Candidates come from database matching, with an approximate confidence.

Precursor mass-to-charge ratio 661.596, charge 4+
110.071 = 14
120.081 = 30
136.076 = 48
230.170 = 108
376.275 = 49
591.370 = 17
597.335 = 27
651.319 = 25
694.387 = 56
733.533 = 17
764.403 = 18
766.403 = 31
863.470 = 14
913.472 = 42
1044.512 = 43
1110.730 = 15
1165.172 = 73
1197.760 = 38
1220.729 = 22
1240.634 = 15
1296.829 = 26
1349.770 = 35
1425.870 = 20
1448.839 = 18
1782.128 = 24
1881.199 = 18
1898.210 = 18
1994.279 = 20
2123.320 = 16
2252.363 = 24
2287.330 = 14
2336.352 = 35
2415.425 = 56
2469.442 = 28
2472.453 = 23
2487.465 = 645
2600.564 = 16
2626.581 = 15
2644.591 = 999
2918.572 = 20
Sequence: [TMT6plex]-LNDGHFMPVLGFGTYAPPEVPR
Certainty: highly likely, 90%
PTMs: a TMT 6/10/11-plex tag on the N-terminus
Monoisotopic mass: 2642.3518 Da
Matched intensity: 15%
Stretches of unproven order: L1-H5, P8-V9, L10-A16, P18-R22
Assigned peaks:
110.071,imm(H)
120.081,imm(F)
136.076,imm(Y)
230.170,intact tag
597.335,y5
694.387,y6
766.403,b5
913.472,b6
1044.512,b7
1240.634,b9

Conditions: In terms of species, the sample is from Homo sapiens. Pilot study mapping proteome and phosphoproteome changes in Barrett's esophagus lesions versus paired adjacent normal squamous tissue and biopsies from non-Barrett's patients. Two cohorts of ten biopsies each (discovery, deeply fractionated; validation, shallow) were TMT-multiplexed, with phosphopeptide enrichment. The sample: material: esophageal biopsy; multiplexed: Barrett's esophagus, paired adjacent normal and non-Barrett's control biopsies. Proteolysis: trypsin. Instrument used: Q Exactive HF-X. Fragment m/z values are singly charged equivalents where a charge could be assigned, and as recorded otherwise.